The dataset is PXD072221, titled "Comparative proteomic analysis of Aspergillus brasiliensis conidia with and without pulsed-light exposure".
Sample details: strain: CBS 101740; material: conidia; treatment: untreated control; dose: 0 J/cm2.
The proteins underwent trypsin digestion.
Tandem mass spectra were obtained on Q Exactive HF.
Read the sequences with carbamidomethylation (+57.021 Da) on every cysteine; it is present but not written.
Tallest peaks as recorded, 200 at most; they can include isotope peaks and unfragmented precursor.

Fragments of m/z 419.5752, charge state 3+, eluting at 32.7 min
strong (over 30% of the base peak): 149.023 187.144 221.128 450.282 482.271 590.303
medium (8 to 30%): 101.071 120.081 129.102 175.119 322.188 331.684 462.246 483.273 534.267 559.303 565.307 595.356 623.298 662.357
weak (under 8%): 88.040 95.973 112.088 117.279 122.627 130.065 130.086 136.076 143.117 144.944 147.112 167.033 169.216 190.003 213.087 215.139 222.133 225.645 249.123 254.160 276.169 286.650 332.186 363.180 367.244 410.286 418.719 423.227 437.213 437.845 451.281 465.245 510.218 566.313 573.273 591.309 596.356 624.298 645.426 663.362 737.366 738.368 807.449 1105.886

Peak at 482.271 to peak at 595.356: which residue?
They sit 113.085 apart, and that matches leucine or isoleucine (L/I) (residue mass 113.084).

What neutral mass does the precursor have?
1255.704 Da, calculated as (m/z − 1.00728) × 3.

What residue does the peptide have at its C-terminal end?
Lysine, written K.

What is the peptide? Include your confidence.
RPLDLPDFRK (very strong)

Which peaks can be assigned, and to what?
88.040 imm(D)
112.088 imm(R-NH3)
120.081 imm(F)
129.102 y1-H2O
130.086 y1-NH3
147.112 y1
175.119 b3-H2O 2+
213.087 internal PD
225.645 y3 2+
254.160 b2
331.684 y5 2+
332.186 y5 2+ isotope
367.244 b3
450.282 y3
451.281 y3 isotope
465.245 b4-NH3
482.271 b4
483.273 b4 isotope
565.307 y4
566.313 y4 isotope
595.356 b5
596.356 b5 isotope
662.357 y5
663.362 y5 isotope

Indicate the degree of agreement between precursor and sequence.
The calculated m/z comes out at 419.5752, for an error of +0.1 ppm.

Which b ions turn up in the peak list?
b2, b3, b4 and b5.

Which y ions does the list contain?
y1, y3, y4 and y5.

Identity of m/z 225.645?
At m/z 225.645: y3 2+, corresponding to the last 3 residues (FRK), charge 2+.